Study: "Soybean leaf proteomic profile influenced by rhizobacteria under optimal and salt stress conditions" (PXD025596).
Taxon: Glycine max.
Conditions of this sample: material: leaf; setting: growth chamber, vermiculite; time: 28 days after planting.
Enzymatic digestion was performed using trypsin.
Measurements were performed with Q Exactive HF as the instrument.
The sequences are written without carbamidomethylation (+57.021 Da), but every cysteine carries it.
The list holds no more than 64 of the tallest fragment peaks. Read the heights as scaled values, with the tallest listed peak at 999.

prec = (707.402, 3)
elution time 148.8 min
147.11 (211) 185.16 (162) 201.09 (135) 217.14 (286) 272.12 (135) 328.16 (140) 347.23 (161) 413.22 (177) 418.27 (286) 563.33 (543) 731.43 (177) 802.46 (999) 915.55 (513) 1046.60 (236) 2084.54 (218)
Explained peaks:
y8 802.46
b5 563.33
y9 915.55
y4 418.27
y10 1046.60
y1 147.11
y7 731.43
internal PPFA 413.22
y3 347.23
internal AE 201.09
internal AEA 272.12
Candidates:
#1 KPLSHPPFAVMIAEAIASLK (90%)
Modified residues: none; Molecular formula: C99H162N24O25S; Explained intensity: 82%; Bond coverage: 8 of 19; Neutral mass: 2119.184 Da